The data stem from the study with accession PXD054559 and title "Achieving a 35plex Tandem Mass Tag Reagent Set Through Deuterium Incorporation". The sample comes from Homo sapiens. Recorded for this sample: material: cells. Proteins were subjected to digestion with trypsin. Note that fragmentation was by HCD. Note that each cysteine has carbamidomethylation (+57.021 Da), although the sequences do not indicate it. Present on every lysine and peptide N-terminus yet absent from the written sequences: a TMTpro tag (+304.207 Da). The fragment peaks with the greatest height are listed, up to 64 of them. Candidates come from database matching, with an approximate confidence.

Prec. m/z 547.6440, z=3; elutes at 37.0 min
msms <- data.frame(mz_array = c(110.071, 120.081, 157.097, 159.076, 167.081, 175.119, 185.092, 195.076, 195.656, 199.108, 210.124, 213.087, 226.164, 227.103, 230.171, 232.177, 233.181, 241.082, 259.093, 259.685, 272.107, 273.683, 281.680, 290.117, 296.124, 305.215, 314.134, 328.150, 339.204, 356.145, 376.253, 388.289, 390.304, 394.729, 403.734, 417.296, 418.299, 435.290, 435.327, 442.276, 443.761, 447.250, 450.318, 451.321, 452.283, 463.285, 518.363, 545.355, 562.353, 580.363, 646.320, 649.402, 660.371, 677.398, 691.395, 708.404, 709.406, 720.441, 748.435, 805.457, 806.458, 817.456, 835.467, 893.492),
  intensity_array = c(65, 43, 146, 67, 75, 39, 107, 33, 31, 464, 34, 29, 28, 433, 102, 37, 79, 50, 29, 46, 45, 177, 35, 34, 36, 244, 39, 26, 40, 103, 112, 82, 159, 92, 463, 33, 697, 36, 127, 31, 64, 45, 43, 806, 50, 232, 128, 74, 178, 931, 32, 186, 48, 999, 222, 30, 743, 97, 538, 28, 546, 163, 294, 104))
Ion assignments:
- y1 +K, 451.321
- y1++, 226.164
- y2 +E, 580.363
- y3 +E, 709.406
- y4 +P, 806.458
- y4++, 403.734
- y5 +S, 893.492
- y5++, 447.250
- b1 +L, 418.299
- b3 +QM, 677.398
- b4 +A, 748.435
- b5 +S, 835.467
- y2-H2O, 562.353
- y2-H2O++, 281.680
- y3-H2O, 691.395
- y4-H2O++, 394.729
- b3-NH3, 660.371
- b5-H2O, 817.456
- a1, 390.304
- a2, 518.363
- a3, 649.402
- a4, 720.441
- int. SP-CO, 157.097
- int. AS, 159.076
- int. SP-H2O, 167.081
- int. SP, 185.092
- int. PE-CO, 199.108
- int. PE, 227.103
- int. EE-H2O, 241.082
- int. EE, 259.093
- int. MAS-H2O, 272.107
- int. MAS, 290.117
- int. SPE-H2O, 296.124
- int. SPE, 314.134
- int. PEE, 356.145
- whole tag, 305.215
Possible sequences:
1. LQMASPEEK, probability 0.99
Mass error: +0.1 ppm | Share of listed intensity explained: 84% | Bond coverage: 7 of 8 | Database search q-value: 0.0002 | From protein: PCI domain-containing protein 2 (PCID2, Q5JVF3) | Species: Homo sapiens | Order not shown by the fragments: Q2-M3